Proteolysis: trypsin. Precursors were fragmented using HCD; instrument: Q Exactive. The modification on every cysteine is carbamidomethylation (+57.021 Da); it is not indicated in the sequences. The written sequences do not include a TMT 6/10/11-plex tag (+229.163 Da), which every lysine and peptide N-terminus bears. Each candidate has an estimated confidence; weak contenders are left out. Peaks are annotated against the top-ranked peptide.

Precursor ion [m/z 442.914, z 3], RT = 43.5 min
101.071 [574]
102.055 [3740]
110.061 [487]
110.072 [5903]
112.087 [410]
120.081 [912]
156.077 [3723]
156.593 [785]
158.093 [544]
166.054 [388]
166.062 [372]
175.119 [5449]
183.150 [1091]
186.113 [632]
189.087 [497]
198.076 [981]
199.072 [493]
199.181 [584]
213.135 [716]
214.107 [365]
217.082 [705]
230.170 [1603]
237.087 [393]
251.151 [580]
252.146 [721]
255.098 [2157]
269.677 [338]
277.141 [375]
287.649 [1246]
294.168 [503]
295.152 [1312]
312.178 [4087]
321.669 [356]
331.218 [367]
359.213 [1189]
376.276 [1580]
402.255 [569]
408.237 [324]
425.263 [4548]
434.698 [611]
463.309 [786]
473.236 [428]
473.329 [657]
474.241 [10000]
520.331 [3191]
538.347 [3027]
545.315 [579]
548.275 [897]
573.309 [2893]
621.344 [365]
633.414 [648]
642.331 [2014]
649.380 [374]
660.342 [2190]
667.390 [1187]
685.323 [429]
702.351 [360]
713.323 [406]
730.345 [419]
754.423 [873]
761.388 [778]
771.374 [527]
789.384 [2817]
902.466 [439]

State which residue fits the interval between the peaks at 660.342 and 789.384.
The spacing comes out at 129.042. That corresponds to glutamate (E), residue mass 129.043.

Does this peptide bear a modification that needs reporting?
None.

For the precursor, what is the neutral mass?
Subtract 1.00728 from the m/z and multiply the result by 3: 1325.720 Da.

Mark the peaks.
y1+ 175.12, y2+ 312.18, y2++ 156.59, y3+ 425.26, y3++ 213.14, y4+ 538.35, y4++ 269.68, y5+ 667.39, y6+ 754.42, y6+++ 252.15, b1+ 359.21, b2+ 474.24, b3+ 573.31, b4+ 660.34, b5+ 789.38, b6+ 902.47, y1-NH3+ 158.09, y2-H2O+ 294.17, y2-NH3+ 295.15, y3-NH3+ 408.24, y5-H2O+ 649.38, b4-H2O+ 642.33, b5-H2O+ 771.37, a1+ 331.22, a3+ 545.32, a5+ 761.39, internal SE-CO 189.09, internal SE-H2O 199.07, internal SE 217.08, internal IH 251.15, imm E 102.06, imm H 110.07, imm R-NH3 112.09, tag ion 230.17

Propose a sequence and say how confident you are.
EDVSELIHR
Probability correct: 99%
Lower-ranked matches: none